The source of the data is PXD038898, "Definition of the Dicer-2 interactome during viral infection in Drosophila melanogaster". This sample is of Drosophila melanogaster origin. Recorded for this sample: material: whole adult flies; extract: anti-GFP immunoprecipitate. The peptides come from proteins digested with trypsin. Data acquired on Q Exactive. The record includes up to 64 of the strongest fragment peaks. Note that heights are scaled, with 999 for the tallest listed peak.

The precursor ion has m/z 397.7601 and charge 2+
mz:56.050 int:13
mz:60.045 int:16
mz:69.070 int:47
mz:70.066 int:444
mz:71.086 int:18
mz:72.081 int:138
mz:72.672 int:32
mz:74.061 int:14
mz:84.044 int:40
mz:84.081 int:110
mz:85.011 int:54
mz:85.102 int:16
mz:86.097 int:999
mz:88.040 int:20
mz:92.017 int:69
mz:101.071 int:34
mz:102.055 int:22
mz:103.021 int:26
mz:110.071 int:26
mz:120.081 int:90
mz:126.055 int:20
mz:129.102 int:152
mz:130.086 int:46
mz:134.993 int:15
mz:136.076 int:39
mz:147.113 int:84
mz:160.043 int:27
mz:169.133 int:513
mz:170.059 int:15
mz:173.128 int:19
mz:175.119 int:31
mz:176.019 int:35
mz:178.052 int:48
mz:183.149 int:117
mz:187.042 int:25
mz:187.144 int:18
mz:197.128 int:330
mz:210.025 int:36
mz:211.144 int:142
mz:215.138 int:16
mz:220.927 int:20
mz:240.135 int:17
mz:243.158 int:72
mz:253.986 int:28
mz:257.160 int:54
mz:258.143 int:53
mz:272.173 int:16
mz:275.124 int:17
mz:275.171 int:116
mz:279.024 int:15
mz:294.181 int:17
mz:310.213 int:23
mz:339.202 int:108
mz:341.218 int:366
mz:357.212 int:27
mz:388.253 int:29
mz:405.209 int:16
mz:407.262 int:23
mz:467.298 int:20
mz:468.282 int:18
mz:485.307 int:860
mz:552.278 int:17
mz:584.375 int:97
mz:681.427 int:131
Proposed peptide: IPVPIQK (prob. 0.99)
Molecular formula: C38H67N9O9; Monoisotopic mass: 793.5062 Da; Error: -0.7 ppm; Share of listed intensity explained: 84%; Neutral mass: 793.506 Da; Stretches of unproven order: none
Ions assigned:
mz:56.050 int:13 <unknown>
mz:60.045 int:16 <unknown>
mz:69.070 int:47 <unknown>
mz:70.066 int:444 <P immonium>
mz:71.086 int:18 <unknown>
mz:72.081 int:138 <V immonium>
mz:72.672 int:32 <unknown>
mz:74.061 int:14 <unknown>
mz:84.044 int:40 <Q-NH3 immonium>
mz:84.081 int:110 <K-NH3 immonium>
mz:85.011 int:54 <unknown>
mz:85.102 int:16 <unknown>
mz:86.097 int:999 <L/I immonium>
mz:88.040 int:20 <unknown>
mz:92.017 int:69 <unknown>
mz:101.071 int:34 <Q immonium>
mz:102.055 int:22 <unknown>
mz:103.021 int:26 <unknown>
mz:110.071 int:26 <unknown>
mz:120.081 int:90 <unknown>
mz:126.055 int:20 <unknown>
mz:129.102 int:152 <y1-H2O+>
mz:130.086 int:46 <y1-NH3+>
mz:134.993 int:15 <unknown>
mz:136.076 int:39 <unknown>
mz:147.113 int:84 <y1+>
mz:160.043 int:27 <unknown>
mz:169.133 int:513 <int PV-CO>
mz:170.059 int:15 <unknown>
mz:173.128 int:19 <unknown>
mz:175.119 int:31 <unknown>
mz:176.019 int:35 <unknown>
mz:178.052 int:48 <unknown>
mz:183.149 int:117 <a2+>
mz:187.042 int:25 <unknown>
mz:187.144 int:18 <unknown>
mz:197.128 int:330 <int PV>
mz:210.025 int:36 <unknown>
mz:211.144 int:142 <b2+>
mz:215.138 int:16 <unknown>
mz:220.927 int:20 <unknown>
mz:240.135 int:17 <unknown>
mz:243.158 int:72 <y4++>
mz:253.986 int:28 <unknown>
mz:257.160 int:54 <y2-H2O+>
mz:258.143 int:53 <y2-NH3+>
mz:272.173 int:16 <unknown>
mz:275.124 int:17 <unknown>
mz:275.171 int:116 <y2+>
mz:279.024 int:15 <unknown>
mz:294.181 int:17 <int PVP>
mz:310.213 int:23 <b3+>
mz:339.202 int:108 <int PIQ>
mz:341.218 int:366 <y6++>
mz:357.212 int:27 <unknown>
mz:388.253 int:29 <y3+>
mz:405.209 int:16 <unknown>
mz:407.262 int:23 <b4+>
mz:467.298 int:20 <y4-H2O+>
mz:468.282 int:18 <y4-NH3+>
mz:485.307 int:860 <y4+>
mz:552.278 int:17 <unknown>
mz:584.375 int:97 <y5+>
mz:681.427 int:131 <y6+>